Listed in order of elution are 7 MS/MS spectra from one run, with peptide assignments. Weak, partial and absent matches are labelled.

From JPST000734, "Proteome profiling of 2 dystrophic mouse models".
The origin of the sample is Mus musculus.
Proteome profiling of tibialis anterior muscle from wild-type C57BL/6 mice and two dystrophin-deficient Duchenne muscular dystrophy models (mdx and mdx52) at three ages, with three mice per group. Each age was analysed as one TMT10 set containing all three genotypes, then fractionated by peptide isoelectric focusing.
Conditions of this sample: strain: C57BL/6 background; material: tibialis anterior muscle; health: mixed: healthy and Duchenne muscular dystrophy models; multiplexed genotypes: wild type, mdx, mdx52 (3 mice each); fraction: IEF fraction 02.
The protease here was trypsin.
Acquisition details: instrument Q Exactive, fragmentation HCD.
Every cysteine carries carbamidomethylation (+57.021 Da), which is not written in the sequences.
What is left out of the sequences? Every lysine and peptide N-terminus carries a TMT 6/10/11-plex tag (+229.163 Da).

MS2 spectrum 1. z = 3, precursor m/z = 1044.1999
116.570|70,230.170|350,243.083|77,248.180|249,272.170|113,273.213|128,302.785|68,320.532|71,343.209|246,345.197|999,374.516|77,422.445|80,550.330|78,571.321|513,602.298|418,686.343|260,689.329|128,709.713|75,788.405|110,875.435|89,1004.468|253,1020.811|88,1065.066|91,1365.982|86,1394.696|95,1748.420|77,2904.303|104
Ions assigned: whole tag at 230.17, y2 at 272.17, y3 at 343.21, b1 at 345.20, y5 at 571.32, b4 at 602.30, y6 at 686.34, b5 at 689.33, b6 at 788.41, b7 at 875.44, b8 at 1004.47, b23++ at 1394.70
Hits:
1. N(deam)AADSVSEPSESTGPITVKDDVEAPR (good)
Elemental formula: C126[13C]8H218N32[15N]2O51 | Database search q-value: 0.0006 | Source protein: Titin (Ttn, A2ASS6) | Residues: 27552-27577 | Residues whose order the peaks leave open: A2-D4, P9-D20, V22-E23, P25-R26

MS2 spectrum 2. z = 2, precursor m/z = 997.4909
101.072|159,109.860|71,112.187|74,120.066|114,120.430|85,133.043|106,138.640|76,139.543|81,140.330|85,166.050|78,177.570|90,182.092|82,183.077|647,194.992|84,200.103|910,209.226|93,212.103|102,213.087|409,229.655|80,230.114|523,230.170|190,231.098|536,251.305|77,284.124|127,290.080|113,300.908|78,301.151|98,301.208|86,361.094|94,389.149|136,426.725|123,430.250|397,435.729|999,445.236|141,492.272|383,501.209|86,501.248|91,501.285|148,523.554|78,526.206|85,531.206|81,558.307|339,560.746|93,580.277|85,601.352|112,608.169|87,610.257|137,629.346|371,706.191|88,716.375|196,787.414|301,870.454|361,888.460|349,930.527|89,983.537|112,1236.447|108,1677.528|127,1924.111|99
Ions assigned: immonium Q at 101.07, y1 at 120.07, immonium C(cam) at 133.04, int AGA at 200.10, y2-H2O at 230.11, whole tag at 230.17, y2-NH3 at 231.10, y3-H2O at 301.15, b1 at 301.21, int CEV at 389.15, b2 at 430.25, b3 at 501.29, b4 at 558.31, a5 at 601.35, b5 at 629.35, b6 at 716.38, b7 at 787.41, b8-H2O at 870.45, b8 at 888.46, b9-H2O at 983.54
Hits:
1. AEAGASATLSCEVAQAQT (firm)
Elemental formula: C78[13C]4H137N22[15N]O32S | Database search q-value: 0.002 | Source protein: Obscurin (Obscn, A2AAJ9) | Residues whose order the peaks leave open: L9-Q17

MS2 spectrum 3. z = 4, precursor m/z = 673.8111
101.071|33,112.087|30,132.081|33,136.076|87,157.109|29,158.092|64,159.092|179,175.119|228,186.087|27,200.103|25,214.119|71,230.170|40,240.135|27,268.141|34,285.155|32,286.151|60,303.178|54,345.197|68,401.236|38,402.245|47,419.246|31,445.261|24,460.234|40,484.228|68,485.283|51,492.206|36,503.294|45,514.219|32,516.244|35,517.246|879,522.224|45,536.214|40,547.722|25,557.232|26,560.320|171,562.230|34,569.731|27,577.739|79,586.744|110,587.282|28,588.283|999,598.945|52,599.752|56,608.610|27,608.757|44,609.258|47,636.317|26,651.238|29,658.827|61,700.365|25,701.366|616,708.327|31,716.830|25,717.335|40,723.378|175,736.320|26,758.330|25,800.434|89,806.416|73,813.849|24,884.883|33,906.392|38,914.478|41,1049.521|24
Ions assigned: immonium Q at 101.07, immonium R-NH3 at 112.09, immonium Y at 136.08, y1-H2O at 157.11, y1-NH3 at 158.09, immonium W at 159.09, y1 at 175.12, int NA at 186.09, int AQ at 200.10, int VN at 214.12, whole tag at 230.17, int VNA at 285.16, y2-NH3 at 286.15, y2 at 303.18, b1 at 345.20, y3 at 402.25, y4-H2O at 485.28, y4 at 503.29, b3 at 517.25, y5 at 560.32, b4 at 588.28, b5 at 701.37, y6 at 723.38, b6 at 800.43, y7-CH4SO at 806.42, b7 at 914.48, y9-CH4SO at 1049.52
Hits:
1. DGDAIVNAQAIDEGWM(ox)YGTVQR and a potassium ion in place of a proton (+37.956 Da), position not fixed by the fragments (fair)
2. DGDAIVNAQAIDEGW(ox)MYGTVQR and a potassium ion in place of a proton (+37.956 Da), position not fixed by the fragments (speculative)
The fragments leave the site open.

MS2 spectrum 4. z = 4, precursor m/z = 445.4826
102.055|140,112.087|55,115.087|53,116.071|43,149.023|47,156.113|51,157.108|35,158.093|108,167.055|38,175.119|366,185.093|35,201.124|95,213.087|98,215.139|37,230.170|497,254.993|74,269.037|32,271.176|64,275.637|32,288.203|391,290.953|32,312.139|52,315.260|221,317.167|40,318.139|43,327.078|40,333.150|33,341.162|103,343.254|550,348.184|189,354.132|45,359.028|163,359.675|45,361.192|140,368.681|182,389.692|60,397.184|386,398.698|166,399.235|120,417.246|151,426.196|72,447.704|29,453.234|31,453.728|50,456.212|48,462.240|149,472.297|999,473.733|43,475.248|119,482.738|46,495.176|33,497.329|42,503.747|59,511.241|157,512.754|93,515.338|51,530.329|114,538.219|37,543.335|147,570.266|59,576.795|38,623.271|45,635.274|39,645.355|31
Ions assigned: immonium E at 102.06, immonium R-NH3 at 112.09, y1-H2O at 157.11, y1-NH3 at 158.09, y1 at 175.12, int PD-CO at 185.09, int PD at 213.09, whole tag at 230.17, y2-NH3 at 271.18, y2 at 288.20, a1 at 315.26, y5-H2O++ at 333.15, b1 at 343.25, y6-H2O++ at 389.69, y6++ at 398.70, y3-H2O at 399.24, y3 at 417.25, y7++ at 456.21, b2 at 472.30, int IDLD(ca) at 495.18, y8-H2O++ at 503.75, y8++ at 512.75, a3 at 515.34, y4 at 530.33, b3 at 543.34, y9++ at 570.27
Hits:
1. LEAPDIDLDLELR, carrying a calcium ion in place of two protons (+37.947 Da) at an undetermined site (good)

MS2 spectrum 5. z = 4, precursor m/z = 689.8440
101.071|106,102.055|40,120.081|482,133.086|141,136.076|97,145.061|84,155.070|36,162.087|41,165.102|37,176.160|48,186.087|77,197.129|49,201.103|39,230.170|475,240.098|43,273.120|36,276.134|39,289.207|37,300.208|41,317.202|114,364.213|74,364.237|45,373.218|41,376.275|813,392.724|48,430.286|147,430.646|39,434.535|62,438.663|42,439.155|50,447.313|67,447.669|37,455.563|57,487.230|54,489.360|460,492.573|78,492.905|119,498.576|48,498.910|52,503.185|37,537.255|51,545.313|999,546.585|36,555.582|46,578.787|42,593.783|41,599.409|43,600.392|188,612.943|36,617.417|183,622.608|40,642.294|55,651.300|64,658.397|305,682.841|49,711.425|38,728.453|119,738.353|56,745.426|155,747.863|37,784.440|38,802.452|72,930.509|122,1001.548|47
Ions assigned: immonium Q at 101.07, immonium E at 102.06, immonium F at 120.08, immonium Y at 136.08, int SG at 145.06, int GQ at 186.09, whole tag at 230.17, int SGQ at 273.12, int FQ at 276.13, a1 at 289.21, b1 at 317.20, y1 at 376.28, b2 at 430.29, y2 at 489.36, b3 at 545.31, y3-H2O at 599.41, y3-NH3 at 600.39, y3 at 617.42, b4 at 658.40, y9++ at 682.84, y4-NH3 at 728.45, y10-H2O++ at 738.35, b5 at 745.43, b6-H2O at 784.44, b6 at 802.45, b7 at 930.51, b8 at 1001.55
Hits:
1. SLDLSGQAFDEAYAEFQQLK with a calcium ion in place of two protons (+37.947 Da); the site is not settled (good)
Source protein: Myomesin 2 (Myom2, Q14BI5) | Residues: 1315-1334

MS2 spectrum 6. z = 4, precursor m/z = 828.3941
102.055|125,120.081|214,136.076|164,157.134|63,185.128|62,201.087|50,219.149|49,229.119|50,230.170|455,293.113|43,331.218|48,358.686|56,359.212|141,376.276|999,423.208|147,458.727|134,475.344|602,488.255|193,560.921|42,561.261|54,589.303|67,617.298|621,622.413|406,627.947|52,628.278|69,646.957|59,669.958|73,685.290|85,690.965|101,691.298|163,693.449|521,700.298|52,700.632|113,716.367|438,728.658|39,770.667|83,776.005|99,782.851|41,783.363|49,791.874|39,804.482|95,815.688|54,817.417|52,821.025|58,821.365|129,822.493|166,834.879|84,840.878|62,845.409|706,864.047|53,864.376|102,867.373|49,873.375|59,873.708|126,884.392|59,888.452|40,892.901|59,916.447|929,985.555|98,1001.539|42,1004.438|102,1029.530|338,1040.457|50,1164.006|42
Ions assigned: immonium E at 102.06, immonium F at 120.08, immonium Y at 136.08, int AL-CO at 157.13, int AL at 185.13, int EA at 201.09, int EV at 229.12, whole tag at 230.17, int YE at 293.11, a1 at 331.22, b1 at 359.21, y1 at 376.28, y2 at 475.34, b2 at 488.26, a3 at 589.30, b3 at 617.30, y3 at 622.41, y4 at 693.45, b4 at 716.37, y5-H2O at 804.48, a5 at 817.42, y5 at 822.49, b5 at 845.41, a6 at 888.45, b6 at 916.45, y6 at 985.56, a7 at 1001.54, b7 at 1029.53, y16-H2O++ at 1040.46
Hits:
1. EEEVEALLAGQEDSNGCINYEAFVK and a calcium ion in place of two protons (+37.947 Da), position not fixed by the fragments (good)
Source protein: Myosin light chain 1/3, skeletal muscle isoform (Myl1, P05977) | Residues: 159-183

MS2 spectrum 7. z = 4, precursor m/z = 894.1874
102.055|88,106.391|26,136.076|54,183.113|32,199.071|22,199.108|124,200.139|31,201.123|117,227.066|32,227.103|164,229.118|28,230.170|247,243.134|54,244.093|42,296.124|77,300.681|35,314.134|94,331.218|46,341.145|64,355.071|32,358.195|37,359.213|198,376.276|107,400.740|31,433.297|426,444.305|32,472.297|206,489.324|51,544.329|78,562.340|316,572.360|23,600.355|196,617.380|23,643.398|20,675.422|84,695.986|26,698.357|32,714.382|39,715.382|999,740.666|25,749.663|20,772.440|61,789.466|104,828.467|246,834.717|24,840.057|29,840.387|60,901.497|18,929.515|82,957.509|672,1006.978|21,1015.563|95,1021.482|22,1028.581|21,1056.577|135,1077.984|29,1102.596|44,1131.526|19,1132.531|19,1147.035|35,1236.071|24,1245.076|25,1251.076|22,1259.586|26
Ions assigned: immonium E at 102.06, immonium Y at 136.08, int IS-H2O at 183.11, int PE-CO at 199.11, int IS at 201.12, int PE at 227.10, int DI at 229.12, whole tag at 230.17, int IE at 243.13, int QD at 244.09, int PES-H2O at 296.12, int PES at 314.13, a1 at 331.22, int PEN at 341.15, b1 at 359.21, y1 at 376.28, y2 at 433.30, a2 at 444.31, b2 at 472.30, y3-H2O at 544.33, y3 at 562.34, a3 at 572.36, b3 at 600.36, y4 at 675.42, b4-NH3 at 698.36, b4 at 715.38, y5-NH3 at 772.44, y5 at 789.47, b5 at 828.47, a6 at 929.52, b6 at 957.51, y7 at 1015.56, y16++ at 1021.48, a7 at 1028.58, b7 at 1056.58, y8 at 1102.60, y20-NH3++ at 1251.08, y20++ at 1259.59
Hits:
1. ELQDIEVPESYSGELECIISPENIEGK and a calcium ion in place of two protons (+37.947 Da), position not fixed by the fragments (good)
Source protein: Titin (Ttn, A2ASS6) | Residues: 2278-2304